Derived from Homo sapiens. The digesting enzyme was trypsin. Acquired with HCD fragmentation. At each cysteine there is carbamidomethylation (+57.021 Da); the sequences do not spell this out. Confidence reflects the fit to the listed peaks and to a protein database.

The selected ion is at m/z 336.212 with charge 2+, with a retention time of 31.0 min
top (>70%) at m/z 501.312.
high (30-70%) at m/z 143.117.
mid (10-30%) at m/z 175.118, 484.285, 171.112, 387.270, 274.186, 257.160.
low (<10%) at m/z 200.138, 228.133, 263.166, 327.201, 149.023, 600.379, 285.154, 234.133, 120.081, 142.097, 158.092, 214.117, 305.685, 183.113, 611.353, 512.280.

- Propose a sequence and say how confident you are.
  AVNIVR
Assignment confidence: 0.90
Alternative assignments: AVNLVR (prob. 0.10)

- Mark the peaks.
  a2+ 143.117
y1-NH3+ 158.092
b2+ 171.112
y1+ 175.118
internal NI-CO 200.138
internal VN 214.117
internal NI 228.133
a3+ 257.160
y2+ 274.186
b3+ 285.154
internal VNI 327.201
y3+ 387.270
y4-NH3+ 484.285
y4+ 501.312
y5+ 600.379

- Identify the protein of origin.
  WD repeat-containing protein 19 (WDR19, Q8NEZ3), residues 941 to 946 (not unique: other genes encoding it, 1).

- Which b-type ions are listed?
  b2 and b3.

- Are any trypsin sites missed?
  Zero.

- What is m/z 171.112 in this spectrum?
  The peak at m/z 171.112 is b2+: the first 2 residues (AV), charge 1+.